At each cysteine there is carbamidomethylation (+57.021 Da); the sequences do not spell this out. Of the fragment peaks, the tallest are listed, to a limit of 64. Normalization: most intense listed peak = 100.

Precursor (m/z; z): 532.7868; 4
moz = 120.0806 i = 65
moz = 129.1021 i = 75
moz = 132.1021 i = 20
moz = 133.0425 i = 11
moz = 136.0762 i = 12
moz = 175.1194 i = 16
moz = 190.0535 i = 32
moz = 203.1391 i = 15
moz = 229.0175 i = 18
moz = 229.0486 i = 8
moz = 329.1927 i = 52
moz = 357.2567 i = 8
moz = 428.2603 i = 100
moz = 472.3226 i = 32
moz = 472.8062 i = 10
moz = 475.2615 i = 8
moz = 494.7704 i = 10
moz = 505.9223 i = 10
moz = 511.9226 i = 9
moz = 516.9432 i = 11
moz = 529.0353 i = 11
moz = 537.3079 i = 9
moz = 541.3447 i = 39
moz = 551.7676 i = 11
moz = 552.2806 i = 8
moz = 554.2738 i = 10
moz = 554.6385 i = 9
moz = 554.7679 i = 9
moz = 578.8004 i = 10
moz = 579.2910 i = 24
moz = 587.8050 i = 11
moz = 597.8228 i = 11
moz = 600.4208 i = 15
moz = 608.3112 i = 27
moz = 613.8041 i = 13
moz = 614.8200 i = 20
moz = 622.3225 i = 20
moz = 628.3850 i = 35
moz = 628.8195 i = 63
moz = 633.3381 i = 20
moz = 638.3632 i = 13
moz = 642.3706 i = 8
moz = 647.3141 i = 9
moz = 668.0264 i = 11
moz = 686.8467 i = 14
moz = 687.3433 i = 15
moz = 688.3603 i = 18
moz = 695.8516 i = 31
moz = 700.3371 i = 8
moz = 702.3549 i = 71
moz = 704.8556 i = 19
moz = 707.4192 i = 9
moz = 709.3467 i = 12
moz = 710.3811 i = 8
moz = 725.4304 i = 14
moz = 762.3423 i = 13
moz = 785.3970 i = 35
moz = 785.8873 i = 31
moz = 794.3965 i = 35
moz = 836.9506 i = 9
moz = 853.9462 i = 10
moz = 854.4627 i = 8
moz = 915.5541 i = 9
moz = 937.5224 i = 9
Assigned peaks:
m/z 120.0806: b3-H2O 2+
m/z 329.1927: y3
m/z 428.2603: y4
m/z 475.2615: b5
m/z 541.3447: y5
m/z 579.2910: b12 2+
m/z 628.8195: b13 2+
m/z 647.3141: b7
m/z 702.3549: b14 2+
m/z 707.4192: y7-H2O
m/z 725.4304: y7
m/z 762.3423: b8
m/z 785.3970: b16-H2O 2+
m/z 785.8873: b16-NH3 2+
m/z 794.3965: b16 2+
m/z 853.9462: y17-H2O 2+
Interpretation: KAGFAGDDAPRAVFPSIVGRP [0.99]
PTMs: none | Error: -2.1 ppm | Precursor neutral mass: 2127.118 Da

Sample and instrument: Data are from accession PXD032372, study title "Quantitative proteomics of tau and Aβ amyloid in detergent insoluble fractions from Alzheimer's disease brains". Species of origin: Homo sapiens. 1% sarkosyl extraction of frontal cortex, 100,000g pellet, trypsin or Lys-N digestion, stable isotope labelled standards, label-free LC-MS/MS on Orbitrap. Experimental condition: material: frontal cortex; clinical group: Alzheimer's disease. Digestion protease: Lys-N. The instrument in this experiment was Orbitrap Eclipse; ions were fragmented by HCD.